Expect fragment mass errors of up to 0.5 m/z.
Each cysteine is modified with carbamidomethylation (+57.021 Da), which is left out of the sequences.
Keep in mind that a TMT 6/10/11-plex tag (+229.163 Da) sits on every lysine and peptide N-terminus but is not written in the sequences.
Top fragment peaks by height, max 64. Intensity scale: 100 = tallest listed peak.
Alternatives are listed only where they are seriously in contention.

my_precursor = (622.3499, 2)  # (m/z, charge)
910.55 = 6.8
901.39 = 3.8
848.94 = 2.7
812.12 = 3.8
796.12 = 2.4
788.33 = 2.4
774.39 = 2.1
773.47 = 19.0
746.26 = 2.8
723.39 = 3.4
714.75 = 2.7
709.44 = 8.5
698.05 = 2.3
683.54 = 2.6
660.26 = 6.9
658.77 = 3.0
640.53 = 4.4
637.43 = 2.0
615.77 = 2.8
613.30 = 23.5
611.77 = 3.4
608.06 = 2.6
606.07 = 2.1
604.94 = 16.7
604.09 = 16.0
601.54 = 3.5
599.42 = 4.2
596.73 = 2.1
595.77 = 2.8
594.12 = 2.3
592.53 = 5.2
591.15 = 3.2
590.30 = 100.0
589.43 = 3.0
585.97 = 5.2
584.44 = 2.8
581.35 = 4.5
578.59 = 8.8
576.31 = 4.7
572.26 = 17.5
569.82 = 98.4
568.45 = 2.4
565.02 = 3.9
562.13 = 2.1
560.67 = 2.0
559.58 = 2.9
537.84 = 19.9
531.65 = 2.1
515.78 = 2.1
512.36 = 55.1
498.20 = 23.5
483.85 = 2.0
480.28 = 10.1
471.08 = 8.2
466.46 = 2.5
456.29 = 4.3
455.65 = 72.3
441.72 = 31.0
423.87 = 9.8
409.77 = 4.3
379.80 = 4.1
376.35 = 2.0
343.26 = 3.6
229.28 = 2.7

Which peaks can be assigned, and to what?
471.08,y4
788.33,y7
901.39,y8
343.26,b1
456.29,b2
660.26,b4
773.47,b5
910.55,b6
455.65,b6^2
512.36,b7^2
569.82,b8^2
613.30,precursor-H2O^2
774.39,b5 M+1

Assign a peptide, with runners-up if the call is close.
{"IIGM(+15.99)LHLDS": 0.99}

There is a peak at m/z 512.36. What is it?
m/z 512.36 = b7^2; the first 7 residues (IIGMLHL), charge 2+.

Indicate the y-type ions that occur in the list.
y4, y7 and y8.